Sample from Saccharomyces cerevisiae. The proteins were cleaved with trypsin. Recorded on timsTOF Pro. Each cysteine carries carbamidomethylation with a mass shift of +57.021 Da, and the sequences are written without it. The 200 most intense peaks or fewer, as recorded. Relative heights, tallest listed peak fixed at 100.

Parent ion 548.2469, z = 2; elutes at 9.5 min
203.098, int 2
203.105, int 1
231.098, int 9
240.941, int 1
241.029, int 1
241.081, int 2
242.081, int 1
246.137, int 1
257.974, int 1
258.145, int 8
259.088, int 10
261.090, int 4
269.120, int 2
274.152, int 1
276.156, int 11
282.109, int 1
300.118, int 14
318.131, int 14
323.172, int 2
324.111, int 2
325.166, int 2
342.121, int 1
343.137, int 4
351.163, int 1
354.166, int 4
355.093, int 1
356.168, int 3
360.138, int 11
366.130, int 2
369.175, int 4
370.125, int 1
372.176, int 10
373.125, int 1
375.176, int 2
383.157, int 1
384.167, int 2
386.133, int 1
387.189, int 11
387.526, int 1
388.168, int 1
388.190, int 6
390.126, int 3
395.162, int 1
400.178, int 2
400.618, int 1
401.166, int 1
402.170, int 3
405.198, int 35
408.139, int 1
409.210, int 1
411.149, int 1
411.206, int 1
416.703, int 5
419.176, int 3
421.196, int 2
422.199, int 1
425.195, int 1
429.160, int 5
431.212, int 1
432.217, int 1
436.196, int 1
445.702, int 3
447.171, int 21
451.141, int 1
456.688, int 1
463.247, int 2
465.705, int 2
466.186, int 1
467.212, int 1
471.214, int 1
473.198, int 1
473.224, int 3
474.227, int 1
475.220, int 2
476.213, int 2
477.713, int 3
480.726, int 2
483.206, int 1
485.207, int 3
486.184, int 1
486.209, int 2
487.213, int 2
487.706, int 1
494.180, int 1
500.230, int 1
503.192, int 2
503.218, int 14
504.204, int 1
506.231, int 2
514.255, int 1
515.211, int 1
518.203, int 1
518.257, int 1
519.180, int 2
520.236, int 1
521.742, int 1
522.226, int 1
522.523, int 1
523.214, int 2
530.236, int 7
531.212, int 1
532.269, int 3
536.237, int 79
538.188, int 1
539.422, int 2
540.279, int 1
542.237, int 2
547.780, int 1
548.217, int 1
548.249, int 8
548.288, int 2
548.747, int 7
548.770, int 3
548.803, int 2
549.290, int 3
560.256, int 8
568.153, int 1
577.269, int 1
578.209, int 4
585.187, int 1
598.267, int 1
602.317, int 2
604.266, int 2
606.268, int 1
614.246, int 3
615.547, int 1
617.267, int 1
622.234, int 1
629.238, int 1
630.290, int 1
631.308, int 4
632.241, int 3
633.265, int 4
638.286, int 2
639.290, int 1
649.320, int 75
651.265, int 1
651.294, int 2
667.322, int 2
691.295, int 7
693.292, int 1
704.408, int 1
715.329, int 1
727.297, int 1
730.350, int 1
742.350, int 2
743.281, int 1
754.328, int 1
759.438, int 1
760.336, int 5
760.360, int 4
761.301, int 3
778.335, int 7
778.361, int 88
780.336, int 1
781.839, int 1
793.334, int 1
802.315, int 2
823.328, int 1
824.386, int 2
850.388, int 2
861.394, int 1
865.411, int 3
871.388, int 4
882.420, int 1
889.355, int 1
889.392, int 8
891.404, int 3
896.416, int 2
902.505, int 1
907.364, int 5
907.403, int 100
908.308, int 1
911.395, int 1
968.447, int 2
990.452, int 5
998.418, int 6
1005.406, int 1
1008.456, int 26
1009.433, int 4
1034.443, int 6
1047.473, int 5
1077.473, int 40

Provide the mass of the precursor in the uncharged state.
1094.479 Da; that is (m/z − 1.00728) times 2.

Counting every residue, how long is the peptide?
9 residues.

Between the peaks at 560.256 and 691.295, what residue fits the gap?
Gap of 131.039 observed, consistent with residue mass 131.040 for methionine (M).

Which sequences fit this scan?
  STEEIMEEK, high

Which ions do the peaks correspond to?
231.098 TE internal, 258.145 y2-H2O, 261.090 ME internal, 276.156 y2, 300.118 b3-H2O, 318.131 b3, 325.166 y5²⁺, 354.166 EEI-H2O internal, 360.138 TEE internal, 372.176 EEI internal, 387.189 y3-H2O, 388.168 y3-NH3, 388.190 y3-H2O M+1, 405.198 y3, 419.176 a4, 429.160 b4-H2O, 447.171 b4, 473.224 TEEI internal, 474.227 TEEI internal M+1, 503.218 EEIM internal, 536.237 y4, 542.237 b5-H2O, 548.249 p²⁺, 548.747 p²⁺ M+1, 560.256 b5, 631.308 y5-H2O, 649.320 y5, 691.295 b6, 760.360 y6-H2O, 778.361 y6, 802.315 b7-H2O, 889.392 y7-H2O, 907.403 y7, 990.452 y8-H2O, 1008.456 y8